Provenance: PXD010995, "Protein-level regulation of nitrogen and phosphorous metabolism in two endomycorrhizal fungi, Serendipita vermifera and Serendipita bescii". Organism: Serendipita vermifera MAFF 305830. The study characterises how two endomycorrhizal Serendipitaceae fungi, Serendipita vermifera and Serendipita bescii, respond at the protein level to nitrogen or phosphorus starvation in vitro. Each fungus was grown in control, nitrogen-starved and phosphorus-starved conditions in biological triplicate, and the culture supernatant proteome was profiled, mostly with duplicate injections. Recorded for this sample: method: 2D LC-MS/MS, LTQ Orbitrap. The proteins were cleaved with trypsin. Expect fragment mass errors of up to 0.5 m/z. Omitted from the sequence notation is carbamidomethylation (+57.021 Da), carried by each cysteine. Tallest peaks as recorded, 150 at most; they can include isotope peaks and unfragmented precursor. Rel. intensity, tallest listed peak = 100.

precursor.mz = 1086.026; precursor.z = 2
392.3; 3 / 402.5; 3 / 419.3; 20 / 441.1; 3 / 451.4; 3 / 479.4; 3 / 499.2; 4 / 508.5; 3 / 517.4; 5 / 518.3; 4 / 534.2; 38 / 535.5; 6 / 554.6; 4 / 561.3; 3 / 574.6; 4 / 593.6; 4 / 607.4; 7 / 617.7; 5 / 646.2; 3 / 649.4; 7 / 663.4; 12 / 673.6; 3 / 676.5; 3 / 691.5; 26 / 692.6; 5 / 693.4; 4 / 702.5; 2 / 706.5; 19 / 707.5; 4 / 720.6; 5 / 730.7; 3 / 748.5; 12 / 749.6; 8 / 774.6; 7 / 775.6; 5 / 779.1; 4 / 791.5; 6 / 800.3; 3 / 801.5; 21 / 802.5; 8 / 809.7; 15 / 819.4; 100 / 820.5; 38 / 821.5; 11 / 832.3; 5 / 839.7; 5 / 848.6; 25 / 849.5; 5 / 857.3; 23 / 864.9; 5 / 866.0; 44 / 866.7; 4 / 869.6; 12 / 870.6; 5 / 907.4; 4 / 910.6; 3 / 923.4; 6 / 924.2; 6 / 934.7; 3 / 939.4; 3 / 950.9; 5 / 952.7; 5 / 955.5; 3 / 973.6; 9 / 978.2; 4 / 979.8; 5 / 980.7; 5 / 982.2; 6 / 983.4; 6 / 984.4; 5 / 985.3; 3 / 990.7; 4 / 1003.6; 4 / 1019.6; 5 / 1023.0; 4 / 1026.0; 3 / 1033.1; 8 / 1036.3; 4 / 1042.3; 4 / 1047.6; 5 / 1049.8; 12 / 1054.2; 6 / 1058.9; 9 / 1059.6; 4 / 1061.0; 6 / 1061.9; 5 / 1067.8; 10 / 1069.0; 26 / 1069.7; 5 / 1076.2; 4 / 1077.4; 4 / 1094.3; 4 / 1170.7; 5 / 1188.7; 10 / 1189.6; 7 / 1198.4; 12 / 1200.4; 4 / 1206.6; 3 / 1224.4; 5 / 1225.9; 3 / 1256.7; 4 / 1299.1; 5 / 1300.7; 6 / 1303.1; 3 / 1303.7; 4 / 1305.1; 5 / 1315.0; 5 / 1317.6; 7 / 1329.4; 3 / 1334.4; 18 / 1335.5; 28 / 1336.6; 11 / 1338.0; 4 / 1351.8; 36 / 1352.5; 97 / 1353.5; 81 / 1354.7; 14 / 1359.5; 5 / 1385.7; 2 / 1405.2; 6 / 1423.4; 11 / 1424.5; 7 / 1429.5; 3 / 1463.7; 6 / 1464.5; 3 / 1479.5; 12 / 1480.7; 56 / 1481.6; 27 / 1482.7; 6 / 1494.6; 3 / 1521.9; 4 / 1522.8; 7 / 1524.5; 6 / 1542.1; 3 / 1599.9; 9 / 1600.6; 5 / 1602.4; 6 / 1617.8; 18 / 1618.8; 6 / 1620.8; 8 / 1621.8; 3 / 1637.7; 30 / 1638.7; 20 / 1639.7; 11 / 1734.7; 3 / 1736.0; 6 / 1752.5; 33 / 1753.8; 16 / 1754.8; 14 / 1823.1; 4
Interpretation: VIIDLHGAPGSQNGYDN[Deamidated]SGQK
Certainty: probable
Not ruled out: VIIDLHGAPGSQNGYDNSGQ[Deamidated]K - unlikely
Mods: deamidation on N17
Chemical formula: C92H143N27O34
Monoisotopic mass: 2170.0291 Da
Cleavages seen: 12 of 20
From protein: Glycoside hydrolase family 5 protein (M408DRAFT_327240, A0A0C2XSA6)
Protein positions: 161-181
Precursor neutral mass: 2170.037 Da
Order not fixed by the main ion series: V1-D4, P9-G10, S11-Q12, S18-K21
Fragment ions for the first candidate: 419.3 y(4), 441.1 b(4), 534.2 y(5), 649.4 y(6), 663.4 a(6), 691.5 b(6), 692.6 b(6)+i, 748.5 b(7), 791.5 a(8), 801.5 b(8)-18, 802.5 b(8)-18+i, 809.7 y(16)(2+), 819.4 b(8), 820.5 b(8)+i, 866.0 y(17)(2+), 869.6 y(8), 870.6 y(8)+i, 955.5 b(10)-18, 973.6 b(10), 983.4 y(9), 1188.7 b(12), 1189.6 b(12)+i, 1198.4 y(11), 1335.5 y(13)-17, 1336.6 y(13)-17+i, 1352.5 y(13), 1353.5 y(13)+i, 1359.5 b(14), 1423.4 y(14), 1424.5 y(14)+i, 1480.7 y(15), 1481.6 y(15)+i, 1522.8 b(15), 1600.6 y(16)-17, 1617.8 y(16), 1618.8 y(16)+i, 1620.8 b(16)-17, 1621.8 b(16)-17+i, 1637.7 b(16), 1638.7 b(16)+i, 1734.7 b(17)-18, 1752.5 b(17)